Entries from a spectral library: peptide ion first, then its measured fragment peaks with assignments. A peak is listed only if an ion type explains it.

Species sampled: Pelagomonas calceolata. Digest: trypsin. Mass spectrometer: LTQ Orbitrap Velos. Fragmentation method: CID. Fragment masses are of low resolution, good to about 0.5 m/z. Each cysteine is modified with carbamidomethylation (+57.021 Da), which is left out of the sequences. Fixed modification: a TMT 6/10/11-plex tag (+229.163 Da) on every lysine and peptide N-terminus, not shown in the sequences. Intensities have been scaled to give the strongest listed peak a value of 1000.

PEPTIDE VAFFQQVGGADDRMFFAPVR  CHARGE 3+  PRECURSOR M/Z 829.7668
329.12; 386 b1
512.41; 1000 y8^2+
547.31; 506 b3
569.85; 980 y9^2+
589.34; 340 y5
694.42; 332 b4
736.44; 342 y6
794.49; 381 a5
867.62; 544 y7
950.54; 459 b6
1023.66; 549 y8 or b16^2+
1044.57; 338 y18^2+
1059.41; 931 b17^2+
1080.05; 655 y19^2+
1108.04; 348 b18^2+
1349.70; 485 b11
How sure: 0.99

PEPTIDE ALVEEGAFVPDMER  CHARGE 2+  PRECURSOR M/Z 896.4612
301.26; 398 b1
386.26; 161 a2
414.29; 568 b2
435.19; 938 y3
436.36; 134 y3 isotope
513.35; 527 b3
630.27; 266 y5-NH3
642.55; 533 b4
643.60; 192 b4 isotope
647.29; 818 y5
648.21; 203 y5 isotope
743.60; 120 a5
746.40; 280 y6
771.45; 588 b5
772.39; 225 b5 isotope
828.51; 437 b6
829.54; 122 b6 isotope
899.52; 376 b7
1021.54; 772 y9
1022.52; 455 y9 isotope
1046.72; 754 b8
1047.70; 434 b8 isotope
1145.67; 1000 b9
1146.65; 545 b9 isotope
1150.57; 425 y10
1151.54; 202 y10 isotope
1279.76; 605 y11
1280.59; 302 y11 isotope
1357.89; 442 b11
1378.68; 405 y12
1379.67; 328 y12 isotope
1491.78; 281 y13
1492.90; 193 y13 isotope
How sure: 0.99